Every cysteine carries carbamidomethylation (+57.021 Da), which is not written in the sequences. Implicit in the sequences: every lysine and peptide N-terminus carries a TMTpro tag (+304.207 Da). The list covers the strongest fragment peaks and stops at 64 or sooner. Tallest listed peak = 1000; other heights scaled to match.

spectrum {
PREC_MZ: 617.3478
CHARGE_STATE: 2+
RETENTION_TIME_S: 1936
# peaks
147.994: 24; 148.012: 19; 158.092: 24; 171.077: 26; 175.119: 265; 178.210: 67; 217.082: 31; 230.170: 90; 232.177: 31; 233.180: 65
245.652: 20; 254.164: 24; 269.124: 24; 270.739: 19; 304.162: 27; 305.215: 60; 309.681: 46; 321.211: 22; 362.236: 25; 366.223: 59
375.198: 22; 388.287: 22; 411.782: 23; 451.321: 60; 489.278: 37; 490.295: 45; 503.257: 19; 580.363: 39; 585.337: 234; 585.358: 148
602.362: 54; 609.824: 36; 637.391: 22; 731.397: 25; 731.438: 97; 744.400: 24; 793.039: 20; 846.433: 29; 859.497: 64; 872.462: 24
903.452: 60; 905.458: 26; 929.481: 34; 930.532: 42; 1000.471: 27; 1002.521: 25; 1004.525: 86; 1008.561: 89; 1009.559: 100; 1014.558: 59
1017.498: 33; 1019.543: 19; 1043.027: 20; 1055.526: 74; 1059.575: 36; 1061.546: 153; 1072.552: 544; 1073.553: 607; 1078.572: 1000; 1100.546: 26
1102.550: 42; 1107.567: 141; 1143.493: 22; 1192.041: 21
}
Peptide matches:
1. GQQLQAER: 90%
Modifications: only the fixed ones
Monoisotopic mass: 1232.6798 Da
Bonds covered: 6 of 7
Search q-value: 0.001
Protein's organism: Mus musculus
Observed mass: 1232.681 Da
Residues whose order the peaks leave open: Q3-L4
Peak labels:
158.092: y(1)-NH3
175.119: y(1)
304.162: y(2)
305.215: intact tag
362.236: b(1)
375.198: y(3)
490.295: b(2)
503.257: y(4)
731.438: b(4)
744.400: y(6)
859.497: b(5)
872.462: y(7)
930.532: b(6)
1059.575: b(7)

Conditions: The analysed material came from Mus musculus. Experimental condition: strain: 3T3-L1; material: preadipocytes; method: TMTpro labelling, no fractionation. The proteins were cleaved with trypsin. How were the ions fragmented? By HCD.